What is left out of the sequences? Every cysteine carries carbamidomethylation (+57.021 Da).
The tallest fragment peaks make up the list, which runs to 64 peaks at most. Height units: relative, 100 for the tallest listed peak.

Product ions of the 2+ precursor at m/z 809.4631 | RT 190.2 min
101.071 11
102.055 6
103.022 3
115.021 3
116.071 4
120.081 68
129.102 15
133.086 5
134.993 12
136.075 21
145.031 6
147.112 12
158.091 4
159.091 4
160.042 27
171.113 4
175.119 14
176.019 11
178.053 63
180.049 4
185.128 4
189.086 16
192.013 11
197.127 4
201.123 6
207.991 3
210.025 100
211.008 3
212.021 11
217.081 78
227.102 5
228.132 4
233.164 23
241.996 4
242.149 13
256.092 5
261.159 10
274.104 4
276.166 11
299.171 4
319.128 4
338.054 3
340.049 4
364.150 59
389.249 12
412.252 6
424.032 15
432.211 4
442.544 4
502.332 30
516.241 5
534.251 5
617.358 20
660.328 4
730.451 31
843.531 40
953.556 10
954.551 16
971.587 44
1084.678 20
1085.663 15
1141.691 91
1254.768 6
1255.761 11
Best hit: SEFIGLQLLDILTR
ID confidence: 99%
Modified residues: none; Intensity explained: 60%; Protein match: Inverted formin-2 (Inf2, Q0GNC1); Organism: Mus musculus; Precursor neutral mass: 1616.912 Da
Peaks accounted for:
imm. Q	101.07
imm. E	102.06
imm. F	120.08
y1-NH3	158.09
int. IG	171.11
y1	175.12
a2	189.09
b2	217.08
int. FI-CO	233.16
int. LQ	242.15
int. FI	261.16
y2	276.17
int. GLQ	299.17
b3	364.15
y3	389.25
int. IGLQ	412.25
y4	502.33
b5-H2O	516.24
b5	534.25
y5	617.36
y6	730.45
y7	843.53
y8-NH3	954.55
y8	971.59
y9	1084.68
y10	1141.69
y11	1254.77

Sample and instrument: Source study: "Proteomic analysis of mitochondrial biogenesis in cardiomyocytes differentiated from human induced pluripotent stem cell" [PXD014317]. Species listed for the study: Homo sapiens and Mus musculus. Recorded for this sample: material: heart; time: neonatal (postnatal day 1); extract: mitochondria-enriched protein extract. The protein sample was treated with trypsin for digestion. Spectra were acquired on Q Exactive.